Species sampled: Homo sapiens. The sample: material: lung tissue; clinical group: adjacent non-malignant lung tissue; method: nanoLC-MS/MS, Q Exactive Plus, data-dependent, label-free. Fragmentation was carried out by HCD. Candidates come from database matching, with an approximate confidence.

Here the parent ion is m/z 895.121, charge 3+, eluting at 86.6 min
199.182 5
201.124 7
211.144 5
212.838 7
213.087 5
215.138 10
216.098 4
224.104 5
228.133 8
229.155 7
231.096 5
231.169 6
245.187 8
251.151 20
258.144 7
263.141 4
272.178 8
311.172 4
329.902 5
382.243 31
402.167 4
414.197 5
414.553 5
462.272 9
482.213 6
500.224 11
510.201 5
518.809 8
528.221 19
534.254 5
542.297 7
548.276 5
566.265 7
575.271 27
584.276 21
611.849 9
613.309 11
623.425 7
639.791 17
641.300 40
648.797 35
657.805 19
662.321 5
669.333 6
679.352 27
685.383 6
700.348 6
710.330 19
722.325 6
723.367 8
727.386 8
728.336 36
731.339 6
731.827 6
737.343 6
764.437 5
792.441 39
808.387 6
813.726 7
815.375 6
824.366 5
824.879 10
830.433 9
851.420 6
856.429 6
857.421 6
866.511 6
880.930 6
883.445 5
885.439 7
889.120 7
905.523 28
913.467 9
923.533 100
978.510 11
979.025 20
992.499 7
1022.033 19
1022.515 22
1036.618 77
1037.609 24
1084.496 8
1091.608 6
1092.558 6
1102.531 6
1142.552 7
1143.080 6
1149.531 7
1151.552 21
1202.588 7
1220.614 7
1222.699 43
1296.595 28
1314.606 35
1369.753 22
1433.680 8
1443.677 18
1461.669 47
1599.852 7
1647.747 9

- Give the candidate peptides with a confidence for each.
  EGFGHLSPTGTTEFWLGNEKIHLI [almost certain]

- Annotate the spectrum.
  internal LS 201.124
internal TE-H2O 213.087
internal TE 231.096
y2 245.187
internal HL 251.151
internal EK 258.144
y3 382.243
internal LGNE 414.197
y8 2+ 462.272
a5 500.224
b5-H2O 510.201
y9 2+ 518.809
b5 528.221
b12-H2O 2+ 584.276
y10 2+ 611.849
a6 613.309
y5 623.425
b6 641.300
b13-H2O 2+ 648.797
b13 2+ 657.805
y11 2+ 685.383
a7 700.348
b7-H2O 710.330
b14-H2O 2+ 722.325
b7 728.336
b14 2+ 731.339
b15-H2O 2+ 815.375
b15 2+ 824.366
y7 866.511
b16 2+ 880.930
parent-H2O 3+ 889.120
y8-H2O 905.523
y8 923.533
y17 2+ 978.510
y18 2+ 1022.033
y9 1036.618
b11 1084.496
b21-H2O 2+ 1142.552
b21 2+ 1151.552
y10 1222.699
b13-H2O 1296.595
b13 1314.606
y11 1369.753
a14 1433.680
b14-H2O 1443.677
b14 1461.669
y13 1599.852
b15 1647.747

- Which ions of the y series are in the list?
  y2, y3, y5, y7, y8, y9, y10, y11, y13, y17 and y18.

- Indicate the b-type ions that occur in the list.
  b5, b6, b7, b11, b13, b14, b15, b16 and b21.

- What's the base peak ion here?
  The peak at m/z 923.533 is y8: the last 8 residues (GNEKIHLI), charge 1+.

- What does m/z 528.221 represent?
  Ion: b5. m/z: 528.221. Corresponds to the first 5 residues (EGFGH), charge 1+.